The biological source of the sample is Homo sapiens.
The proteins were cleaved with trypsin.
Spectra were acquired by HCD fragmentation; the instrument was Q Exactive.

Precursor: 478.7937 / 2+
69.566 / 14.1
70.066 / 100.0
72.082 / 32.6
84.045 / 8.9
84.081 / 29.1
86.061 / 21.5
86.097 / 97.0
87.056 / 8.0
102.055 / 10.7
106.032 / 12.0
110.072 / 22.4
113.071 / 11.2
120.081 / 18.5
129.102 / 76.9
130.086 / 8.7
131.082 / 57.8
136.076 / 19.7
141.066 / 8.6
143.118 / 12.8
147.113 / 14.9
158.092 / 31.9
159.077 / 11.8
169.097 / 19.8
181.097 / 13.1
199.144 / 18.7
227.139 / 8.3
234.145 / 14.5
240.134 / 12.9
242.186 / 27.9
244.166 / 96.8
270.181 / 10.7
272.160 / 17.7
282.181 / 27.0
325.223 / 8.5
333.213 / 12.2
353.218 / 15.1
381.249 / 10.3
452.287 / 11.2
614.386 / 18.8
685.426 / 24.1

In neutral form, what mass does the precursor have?
Multiplying (m/z − 1.00728) by 2 gives a neutral mass of 955.573 Da.

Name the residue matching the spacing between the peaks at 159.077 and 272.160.
A gap of 113.083 fits leucine or isoleucine (L/I), residue mass 113.084.

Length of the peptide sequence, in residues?
9 residues in total.

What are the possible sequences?
[Carbamidomethyl]-TIAPALVSK, probability 85% / another sequence or form, probability 15%

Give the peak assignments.
imm. P 70.066; imm. L/I 86.097; a2 244.166; y1-H2O 129.102; a1 131.082; imm. V 72.082; imm. K-NH3 84.081; internal-IAP 282.181; y7 685.426; internal-AP 169.097; y6 614.386; b2 272.160; internal-IAPA 353.218; y1 147.113; y2 234.145; internal-APA 240.134; y3 333.213; b1 159.077; internal-PALV 381.249; y1-NH3 130.086

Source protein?
Alpha-enolase (ENO1, P06733), residues 72 to 80.

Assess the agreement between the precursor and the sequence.
Against the calculated m/z of 478.7924, the error is +2.7 ppm.

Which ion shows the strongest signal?
m/z 70.066 corresponds to imm. P, i.e. the immonium ion of proline.

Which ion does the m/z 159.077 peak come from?
The annotation at m/z 159.077 is b1, which stands for the first residue (T), charge 1+.